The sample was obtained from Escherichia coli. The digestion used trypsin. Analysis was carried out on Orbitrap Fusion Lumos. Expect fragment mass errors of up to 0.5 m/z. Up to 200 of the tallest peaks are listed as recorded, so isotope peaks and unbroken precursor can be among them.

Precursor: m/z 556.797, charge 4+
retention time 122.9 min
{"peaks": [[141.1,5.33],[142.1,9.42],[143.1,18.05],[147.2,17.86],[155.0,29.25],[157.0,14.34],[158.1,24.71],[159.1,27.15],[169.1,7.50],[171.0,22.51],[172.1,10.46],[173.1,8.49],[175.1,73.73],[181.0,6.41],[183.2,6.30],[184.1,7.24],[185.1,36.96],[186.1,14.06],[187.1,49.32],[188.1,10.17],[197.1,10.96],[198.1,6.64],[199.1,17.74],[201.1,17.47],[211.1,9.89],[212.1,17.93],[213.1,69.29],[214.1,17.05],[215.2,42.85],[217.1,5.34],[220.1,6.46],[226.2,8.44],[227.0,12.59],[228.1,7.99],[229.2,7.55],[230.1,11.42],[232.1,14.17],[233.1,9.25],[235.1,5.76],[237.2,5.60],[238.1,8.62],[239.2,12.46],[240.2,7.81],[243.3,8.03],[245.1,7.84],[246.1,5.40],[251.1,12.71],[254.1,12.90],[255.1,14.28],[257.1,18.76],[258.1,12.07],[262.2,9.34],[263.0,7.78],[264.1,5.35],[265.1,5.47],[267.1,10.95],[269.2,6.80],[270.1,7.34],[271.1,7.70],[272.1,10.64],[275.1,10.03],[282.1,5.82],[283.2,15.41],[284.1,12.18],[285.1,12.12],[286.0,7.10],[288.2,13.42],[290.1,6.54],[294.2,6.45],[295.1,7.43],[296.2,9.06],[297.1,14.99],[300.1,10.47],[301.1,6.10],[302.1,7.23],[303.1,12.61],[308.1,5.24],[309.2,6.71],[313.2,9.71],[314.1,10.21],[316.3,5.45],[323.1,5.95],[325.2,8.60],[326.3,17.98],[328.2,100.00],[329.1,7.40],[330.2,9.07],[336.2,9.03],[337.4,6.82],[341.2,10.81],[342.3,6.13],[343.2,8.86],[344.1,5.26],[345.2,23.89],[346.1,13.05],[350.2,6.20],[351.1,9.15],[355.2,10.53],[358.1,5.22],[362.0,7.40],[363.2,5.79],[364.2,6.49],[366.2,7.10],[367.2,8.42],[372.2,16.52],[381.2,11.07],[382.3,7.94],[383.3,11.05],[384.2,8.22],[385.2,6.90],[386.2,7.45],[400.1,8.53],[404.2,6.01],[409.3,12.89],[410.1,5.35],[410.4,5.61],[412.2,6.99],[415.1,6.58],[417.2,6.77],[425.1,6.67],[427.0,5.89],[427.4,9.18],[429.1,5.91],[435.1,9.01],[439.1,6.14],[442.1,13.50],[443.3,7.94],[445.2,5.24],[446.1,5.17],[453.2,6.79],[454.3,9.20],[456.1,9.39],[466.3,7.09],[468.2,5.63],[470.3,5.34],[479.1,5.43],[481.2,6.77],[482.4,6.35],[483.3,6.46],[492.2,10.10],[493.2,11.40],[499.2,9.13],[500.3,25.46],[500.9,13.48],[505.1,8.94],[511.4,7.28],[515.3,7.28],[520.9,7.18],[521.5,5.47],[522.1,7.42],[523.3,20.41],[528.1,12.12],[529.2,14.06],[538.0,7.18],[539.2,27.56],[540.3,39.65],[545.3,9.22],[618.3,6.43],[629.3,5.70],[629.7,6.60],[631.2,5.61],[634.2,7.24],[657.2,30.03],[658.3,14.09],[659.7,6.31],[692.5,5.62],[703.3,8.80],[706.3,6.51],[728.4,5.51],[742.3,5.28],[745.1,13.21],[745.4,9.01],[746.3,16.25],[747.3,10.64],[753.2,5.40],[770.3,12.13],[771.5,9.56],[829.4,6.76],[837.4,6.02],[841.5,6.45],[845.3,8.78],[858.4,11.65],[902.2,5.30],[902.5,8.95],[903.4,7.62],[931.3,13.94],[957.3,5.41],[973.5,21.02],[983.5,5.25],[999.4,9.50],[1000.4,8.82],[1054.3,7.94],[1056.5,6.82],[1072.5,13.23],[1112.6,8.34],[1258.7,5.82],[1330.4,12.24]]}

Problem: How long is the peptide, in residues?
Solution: Peptide length = 19 residues.

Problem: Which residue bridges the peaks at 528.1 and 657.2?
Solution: It works out to 129.1, which fits glutamate (E) (residue mass 129.0).

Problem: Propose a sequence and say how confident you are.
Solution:
1) NRAWELINDIPGVSC[Carbamidomethyl]VKPR (confidence 99%)

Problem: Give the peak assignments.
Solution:
ion	m/z
y(1)-17	158.1
Imm-W	159.1
y(1)	175.1
b(2)-17 or y(2)-18	254.1
b(2)	271.1
y(2)	272.1
a(3)	314.1
b(3)-17	325.2
y(3)-17	383.3
y(3)	400.1
y(4) or b(8)^2	499.2
y(9)^2 or a(4)	500.3
b(4)	528.1
b(5)	657.2
b(5) isotope	658.3
y(6)	746.3
b(6)	770.3
y(7)	845.3
y(8)	902.5
y(9)	999.4
b(9) or y(10)	1112.6

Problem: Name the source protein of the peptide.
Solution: Glutamate-pyruvate aminotransferase AlaA (alaA, P0A959), residues 311 to 329.

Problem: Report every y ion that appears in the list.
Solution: y1, y2, y3, y6, y7, y8 and y9.

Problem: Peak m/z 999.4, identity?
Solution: At m/z 999.4: y(9), corresponding to the last 9 residues (PGVSCVKPR), charge 1+.

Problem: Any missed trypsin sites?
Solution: Total missed: 1 (after R2).